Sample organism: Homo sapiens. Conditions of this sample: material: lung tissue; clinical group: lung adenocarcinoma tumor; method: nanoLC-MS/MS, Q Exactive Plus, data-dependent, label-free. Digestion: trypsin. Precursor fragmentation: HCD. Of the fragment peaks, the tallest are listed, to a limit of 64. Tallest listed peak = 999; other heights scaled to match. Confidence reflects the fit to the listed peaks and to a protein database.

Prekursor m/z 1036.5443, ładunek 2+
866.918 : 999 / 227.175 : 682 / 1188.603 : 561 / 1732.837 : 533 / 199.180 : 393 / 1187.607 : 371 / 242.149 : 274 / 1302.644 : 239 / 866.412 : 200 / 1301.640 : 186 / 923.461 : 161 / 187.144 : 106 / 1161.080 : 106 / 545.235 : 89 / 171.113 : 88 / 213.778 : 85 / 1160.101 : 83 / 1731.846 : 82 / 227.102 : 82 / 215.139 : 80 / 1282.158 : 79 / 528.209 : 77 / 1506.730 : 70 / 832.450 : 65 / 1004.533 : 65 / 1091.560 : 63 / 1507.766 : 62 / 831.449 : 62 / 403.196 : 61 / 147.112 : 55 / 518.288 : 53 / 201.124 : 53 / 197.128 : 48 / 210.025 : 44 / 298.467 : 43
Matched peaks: 147.112: y_1; 199.180: a_2; 227.175: b_2; 518.288: y_4; 831.449: y_7; 832.450: y_7 iso1; 866.918: y_15++; 923.461: y_16++; 1187.607: y_10; 1302.644: y_11; 1506.730: y_13; 1732.837: y_15
Assignment: ILLPEGFN(deam)PMQALEELEK - tentative; or ILLPEGFNPMQ(deam)ALEELEK - doubtful
From protein: WD repeat-containing protein 81 (WDR81, Q562E7)
Protein positions: 719-736
Protein's organism: Homo sapiens
Observed mass: 2071.074 Da